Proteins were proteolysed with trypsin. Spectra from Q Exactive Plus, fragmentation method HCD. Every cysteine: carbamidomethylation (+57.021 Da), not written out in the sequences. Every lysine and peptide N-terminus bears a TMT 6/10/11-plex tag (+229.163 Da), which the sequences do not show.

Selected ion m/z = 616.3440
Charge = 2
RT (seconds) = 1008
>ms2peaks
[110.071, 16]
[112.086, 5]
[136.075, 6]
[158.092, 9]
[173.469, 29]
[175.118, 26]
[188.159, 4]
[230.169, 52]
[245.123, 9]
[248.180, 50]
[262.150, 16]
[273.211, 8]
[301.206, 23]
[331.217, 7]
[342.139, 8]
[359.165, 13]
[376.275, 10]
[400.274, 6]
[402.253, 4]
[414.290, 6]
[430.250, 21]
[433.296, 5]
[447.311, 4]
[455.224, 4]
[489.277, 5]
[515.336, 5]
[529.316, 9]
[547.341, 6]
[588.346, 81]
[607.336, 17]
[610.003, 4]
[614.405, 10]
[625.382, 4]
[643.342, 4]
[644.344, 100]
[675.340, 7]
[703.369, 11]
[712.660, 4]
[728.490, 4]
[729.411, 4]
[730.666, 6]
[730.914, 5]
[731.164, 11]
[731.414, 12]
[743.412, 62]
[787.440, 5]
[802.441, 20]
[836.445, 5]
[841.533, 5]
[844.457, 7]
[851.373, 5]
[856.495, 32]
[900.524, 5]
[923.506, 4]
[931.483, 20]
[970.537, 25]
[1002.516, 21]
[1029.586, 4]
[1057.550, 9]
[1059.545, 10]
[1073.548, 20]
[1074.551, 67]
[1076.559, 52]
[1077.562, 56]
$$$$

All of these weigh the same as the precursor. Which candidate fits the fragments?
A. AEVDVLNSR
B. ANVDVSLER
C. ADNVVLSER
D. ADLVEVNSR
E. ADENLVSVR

Candidate A.

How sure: 99%
Assigned peaks:
  644.34 b4
  588.35 y5
  743.41 b5
  230.17 intact tag
  856.50 b6
  175.12 y1
  970.54 b7
  301.21 b1
  430.25 b2
  931.48 y8
  802.44 y7
  607.34 prec-H2O++
  262.15 y2
  359.17 y3-NH3
  703.37 y6
  158.09 y1-NH3
  245.12 y2-NH3
  529.32 b3
  273.21 a1
  112.09 Imm-R-NH3
  489.28 y4
  402.25 a2
Probable co-eluting peptide: TIAVINASGR [z=2] - b3 515.34, b4 614.41, y8 787.44, b6 841.53, y9 900.52